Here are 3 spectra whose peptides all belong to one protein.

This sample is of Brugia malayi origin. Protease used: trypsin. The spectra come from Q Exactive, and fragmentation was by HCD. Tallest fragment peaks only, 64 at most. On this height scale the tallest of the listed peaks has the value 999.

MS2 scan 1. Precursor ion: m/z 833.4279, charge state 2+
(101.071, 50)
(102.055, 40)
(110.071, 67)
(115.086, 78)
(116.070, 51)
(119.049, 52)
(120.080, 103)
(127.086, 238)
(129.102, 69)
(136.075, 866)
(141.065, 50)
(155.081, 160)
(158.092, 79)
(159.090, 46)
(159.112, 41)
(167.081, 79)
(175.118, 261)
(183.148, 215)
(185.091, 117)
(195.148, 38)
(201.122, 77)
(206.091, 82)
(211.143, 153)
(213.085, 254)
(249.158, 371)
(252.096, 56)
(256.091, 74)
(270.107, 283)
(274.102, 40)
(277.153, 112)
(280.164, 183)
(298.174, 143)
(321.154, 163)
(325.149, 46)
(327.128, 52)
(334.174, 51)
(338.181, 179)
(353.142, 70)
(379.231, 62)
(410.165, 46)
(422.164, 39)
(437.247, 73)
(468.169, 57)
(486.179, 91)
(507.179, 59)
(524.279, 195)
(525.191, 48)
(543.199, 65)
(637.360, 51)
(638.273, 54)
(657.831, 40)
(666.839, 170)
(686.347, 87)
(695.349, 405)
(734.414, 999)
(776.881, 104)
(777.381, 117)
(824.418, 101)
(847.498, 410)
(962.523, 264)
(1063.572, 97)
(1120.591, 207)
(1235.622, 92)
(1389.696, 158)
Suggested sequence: IYGPDGTDLPISVYR (99%)
Fragment matches:
(101.071, 50) (n/a)
(102.055, 40) (n/a)
(110.071, 67) (n/a)
(115.086, 78) (n/a)
(116.070, 51) (n/a)
(119.049, 52) (n/a)
(120.080, 103) (n/a)
(127.086, 238) (internal GP-28)
(129.102, 69) (n/a)
(136.075, 866) (Imm-Y)
(141.065, 50) (n/a)
(155.081, 160) (internal GP)
(158.092, 79) (y1-17)
(159.090, 46) (n/a)
(159.112, 41) (n/a)
(167.081, 79) (n/a)
(175.118, 261) (y1)
(183.148, 215) (internal LP-28)
(185.091, 117) (internal PD-28)
(195.148, 38) (n/a)
(201.122, 77) (internal IS)
(206.091, 82) (n/a)
(211.143, 153) (internal LP)
(213.085, 254) (internal PD)
(249.158, 371) (a2)
(252.096, 56) (n/a)
(256.091, 74) (internal DGT-18)
(270.107, 283) (internal GPD)
(274.102, 40) (internal DGT)
(277.153, 112) (b2)
(280.164, 183) (internal PIS-18)
(298.174, 143) (internal PIS)
(321.154, 163) (y2-17)
(325.149, 46) (n/a)
(327.128, 52) (internal GPDG)
(334.174, 51) (b3)
(338.181, 179) (y2)
(353.142, 70) (n/a)
(379.231, 62) (n/a)
(410.165, 46) (n/a)
(422.164, 39) (n/a)
(437.247, 73) (y3)
(468.169, 57) (n/a)
(486.179, 91) (internal PDGTD)
(507.179, 59) (n/a)
(524.279, 195) (y4)
(525.191, 48) (n/a)
(543.199, 65) (n/a)
(637.360, 51) (y5)
(638.273, 54) (n/a)
(657.831, 40) (y12-18^2)
(666.839, 170) (y12^2)
(686.347, 87) (y13-18^2)
(695.349, 405) (y13^2)
(734.414, 999) (y6)
(776.881, 104) (y14^2)
(777.381, 117) (y14^2 iso1)
(824.418, 101) (parent-18^2)
(847.498, 410) (y7)
(962.523, 264) (y8)
(1063.572, 97) (y9)
(1120.591, 207) (y10)
(1235.622, 92) (y11)
(1389.696, 158) (y13)

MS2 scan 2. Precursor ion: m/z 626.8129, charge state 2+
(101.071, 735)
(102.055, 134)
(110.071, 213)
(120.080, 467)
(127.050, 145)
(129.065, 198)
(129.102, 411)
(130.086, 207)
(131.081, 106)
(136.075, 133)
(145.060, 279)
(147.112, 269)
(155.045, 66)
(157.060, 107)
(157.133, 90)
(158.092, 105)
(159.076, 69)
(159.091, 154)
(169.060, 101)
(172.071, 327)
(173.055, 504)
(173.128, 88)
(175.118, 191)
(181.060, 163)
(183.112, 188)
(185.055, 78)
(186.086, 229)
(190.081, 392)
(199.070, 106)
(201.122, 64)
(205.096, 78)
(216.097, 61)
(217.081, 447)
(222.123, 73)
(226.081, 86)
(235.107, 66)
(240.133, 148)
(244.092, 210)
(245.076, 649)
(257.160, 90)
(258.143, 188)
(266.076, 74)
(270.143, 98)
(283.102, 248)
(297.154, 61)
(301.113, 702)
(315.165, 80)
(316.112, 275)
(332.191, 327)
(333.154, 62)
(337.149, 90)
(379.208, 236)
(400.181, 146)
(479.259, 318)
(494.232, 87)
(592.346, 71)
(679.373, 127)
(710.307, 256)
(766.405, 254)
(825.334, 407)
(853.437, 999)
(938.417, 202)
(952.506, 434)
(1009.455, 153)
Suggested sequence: DGQVSSSLFGQK (99%)
Fragment matches:
(101.071, 735) (Imm-Q)
(102.055, 134) (n/a)
(110.071, 213) (n/a)
(120.080, 467) (Imm-F)
(127.050, 145) (n/a)
(129.065, 198) (n/a)
(129.102, 411) (y1-18)
(130.086, 207) (y1-17)
(131.081, 106) (n/a)
(136.075, 133) (n/a)
(145.060, 279) (a2)
(147.112, 269) (y1)
(155.045, 66) (b2-18)
(157.060, 107) (n/a)
(157.133, 90) (n/a)
(158.092, 105) (internal GQ-28)
(159.076, 69) (n/a)
(159.091, 154) (n/a)
(169.060, 101) (n/a)
(172.071, 327) (n/a)
(173.055, 504) (b2)
(173.128, 88) (internal SL-28)
(175.118, 191) (n/a)
(181.060, 163) (n/a)
(183.112, 188) (internal SL-18)
(185.055, 78) (n/a)
(186.086, 229) (internal GQ)
(190.081, 392) (n/a)
(199.070, 106) (n/a)
(201.122, 64) (internal SL)
(205.096, 78) (internal FG)
(216.097, 61) (n/a)
(217.081, 447) (n/a)
(222.123, 73) (n/a)
(226.081, 86) (n/a)
(235.107, 66) (n/a)
(240.133, 148) (n/a)
(244.092, 210) (n/a)
(245.076, 649) (n/a)
(257.160, 90) (y2-18)
(258.143, 188) (y2-17)
(266.076, 74) (n/a)
(270.143, 98) (n/a)
(283.102, 248) (b3-18)
(297.154, 61) (n/a)
(301.113, 702) (b3)
(315.165, 80) (y3-17)
(316.112, 275) (n/a)
(332.191, 327) (y3)
(333.154, 62) (internal FGQ)
(337.149, 90) (n/a)
(379.208, 236) (n/a)
(400.181, 146) (b4)
(479.259, 318) (y4)
(494.232, 87) (n/a)
(592.346, 71) (y5)
(679.373, 127) (y6)
(710.307, 256) (n/a)
(766.405, 254) (y7)
(825.334, 407) (n/a)
(853.437, 999) (y8)
(938.417, 202) (n/a)
(952.506, 434) (y9)
(1009.455, 153) (n/a)
Probable co-eluting peptide: DEALDSEDFGR/2 at m/z 627.27, with y1 175.118, b2 245.076, b3 316.112, y3 379.208, y4 494.232, y6 710.307, y7 825.334, y8 938.417, y9 1009.455

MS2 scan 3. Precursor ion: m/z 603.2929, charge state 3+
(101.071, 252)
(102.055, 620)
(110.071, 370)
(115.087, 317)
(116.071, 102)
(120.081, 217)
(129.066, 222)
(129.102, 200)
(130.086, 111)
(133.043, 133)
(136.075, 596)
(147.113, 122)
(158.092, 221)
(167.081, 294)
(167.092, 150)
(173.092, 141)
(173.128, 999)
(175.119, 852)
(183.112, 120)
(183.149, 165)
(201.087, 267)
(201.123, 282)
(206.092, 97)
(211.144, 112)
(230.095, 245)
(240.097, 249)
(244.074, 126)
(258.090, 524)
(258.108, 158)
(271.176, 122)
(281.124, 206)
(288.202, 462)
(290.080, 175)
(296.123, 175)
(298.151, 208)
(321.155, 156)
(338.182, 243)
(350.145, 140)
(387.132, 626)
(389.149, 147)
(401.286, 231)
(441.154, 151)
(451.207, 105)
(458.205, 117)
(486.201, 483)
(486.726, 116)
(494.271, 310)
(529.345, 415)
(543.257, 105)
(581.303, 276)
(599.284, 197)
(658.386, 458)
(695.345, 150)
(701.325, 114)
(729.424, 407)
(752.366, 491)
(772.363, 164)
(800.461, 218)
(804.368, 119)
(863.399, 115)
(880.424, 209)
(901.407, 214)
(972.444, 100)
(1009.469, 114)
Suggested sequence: SLPC[Carbamidomethyl]EVLEQGNSGVYR (99%)
Fragment matches:
(101.071, 252) (Imm-Q)
(102.055, 620) (Imm-E)
(110.071, 370) (n/a)
(115.087, 317) (n/a)
(116.071, 102) (n/a)
(120.081, 217) (n/a)
(129.066, 222) (n/a)
(129.102, 200) (n/a)
(130.086, 111) (n/a)
(133.043, 133) (Imm-C(cam))
(136.075, 596) (Imm-Y)
(147.113, 122) (n/a)
(158.092, 221) (y1-17)
(167.081, 294) (n/a)
(167.092, 150) (n/a)
(173.092, 141) (n/a)
(173.128, 999) (a2)
(175.119, 852) (y1)
(183.112, 120) (b2-18)
(183.149, 165) (n/a)
(201.087, 267) (n/a)
(201.123, 282) (b2)
(206.092, 97) (n/a)
(211.144, 112) (n/a)
(230.095, 245) (n/a)
(240.097, 249) (n/a)
(244.074, 126) (n/a)
(258.090, 524) (n/a)
(258.108, 158) (n/a)
(271.176, 122) (n/a)
(281.124, 206) (n/a)
(288.202, 462) (n/a)
(290.080, 175) (n/a)
(296.123, 175) (n/a)
(298.151, 208) (n/a)
(321.155, 156) (y2-17)
(338.182, 243) (y2)
(350.145, 140) (n/a)
(387.132, 626) (internal PC[Carbamidomethyl]E)
(389.149, 147) (internal C[Carbamidomethyl]EV)
(401.286, 231) (n/a)
(441.154, 151) (n/a)
(451.207, 105) (n/a)
(458.205, 117) (b4)
(486.201, 483) (internal PC[Carbamidomethyl]EV)
(486.726, 116) (n/a)
(494.271, 310) (y4)
(529.345, 415) (n/a)
(543.257, 105) (n/a)
(581.303, 276) (y5)
(599.284, 197) (internal PC[Carbamidomethyl]EVL)
(658.386, 458) (n/a)
(695.345, 150) (y6)
(701.325, 114) (n/a)
(729.424, 407) (n/a)
(752.366, 491) (y7)
(772.363, 164) (n/a)
(800.461, 218) (n/a)
(804.368, 119) (n/a)
(863.399, 115) (y8-17)
(880.424, 209) (y8)
(901.407, 214) (n/a)
(972.444, 100) (n/a)
(1009.469, 114) (y9)

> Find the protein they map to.
BMA-FLN-2, isoform a (bma-fln-2, A0A0H5S7S3).